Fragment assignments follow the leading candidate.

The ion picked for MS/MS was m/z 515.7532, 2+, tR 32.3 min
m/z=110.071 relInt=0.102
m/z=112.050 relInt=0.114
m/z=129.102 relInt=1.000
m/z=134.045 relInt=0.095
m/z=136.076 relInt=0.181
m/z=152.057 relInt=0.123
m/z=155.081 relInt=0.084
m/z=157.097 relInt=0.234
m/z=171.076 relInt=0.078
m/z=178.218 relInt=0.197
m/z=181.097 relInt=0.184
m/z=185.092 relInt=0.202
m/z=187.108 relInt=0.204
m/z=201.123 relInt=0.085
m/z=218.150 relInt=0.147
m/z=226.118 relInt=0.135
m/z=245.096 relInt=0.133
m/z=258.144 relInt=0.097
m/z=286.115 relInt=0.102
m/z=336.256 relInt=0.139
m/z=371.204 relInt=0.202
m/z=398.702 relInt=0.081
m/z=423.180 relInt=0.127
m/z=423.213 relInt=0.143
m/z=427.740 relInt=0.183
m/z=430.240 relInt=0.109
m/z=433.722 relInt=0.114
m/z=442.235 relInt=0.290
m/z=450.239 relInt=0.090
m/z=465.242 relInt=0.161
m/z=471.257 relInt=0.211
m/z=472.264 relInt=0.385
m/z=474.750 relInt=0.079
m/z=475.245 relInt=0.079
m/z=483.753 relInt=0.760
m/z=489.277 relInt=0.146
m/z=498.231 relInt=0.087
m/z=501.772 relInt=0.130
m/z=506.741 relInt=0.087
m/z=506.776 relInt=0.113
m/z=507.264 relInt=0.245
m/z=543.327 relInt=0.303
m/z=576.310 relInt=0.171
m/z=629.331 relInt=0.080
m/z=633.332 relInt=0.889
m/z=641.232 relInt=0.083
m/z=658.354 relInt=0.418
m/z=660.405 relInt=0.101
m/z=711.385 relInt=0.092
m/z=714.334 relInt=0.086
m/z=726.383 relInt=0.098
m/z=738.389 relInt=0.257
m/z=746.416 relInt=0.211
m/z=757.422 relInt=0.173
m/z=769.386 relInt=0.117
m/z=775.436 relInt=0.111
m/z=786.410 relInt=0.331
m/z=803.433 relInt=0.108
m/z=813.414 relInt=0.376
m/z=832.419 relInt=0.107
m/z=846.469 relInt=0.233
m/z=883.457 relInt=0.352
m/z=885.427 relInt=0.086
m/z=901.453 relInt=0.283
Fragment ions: 187.108 [y2]; 430.240 [y4]; 543.327 [y5]; 658.354 [y6]; 786.410 [y7]; 883.457 [y8]; 442.235 [y8²⁺]; 245.096 [b2]; 769.386 [y7-NH3]; 433.722 [y8-NH3²⁺]; 181.097 [b2-CH4SO]; 483.753 [prec-CH4SO²⁺]
Suggested sequence: M(+15.99)PQDLRSPA
Probability: 99%
Not ruled out: nothing close
Elemental formula: C42H71N13O15S | Error: +0.5 ppm | Intensity explained: 26% | Source protein: Small glutamine-rich tetratricopeptide repeat-containing protein alpha (SGTA, O43765) | Protein positions: 71-79 | Species: Homo sapiens | Residues the ladder does not order: R6-S7, P8-A9

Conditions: organism=Homo sapiens. The sample: extract: HLA-I bound peptides (immunoprecipitation). No protease digestion was performed before the peptides were measured. Tandem mass spectra were obtained on Orbitrap Fusion Lumos by means of HCD fragmentation.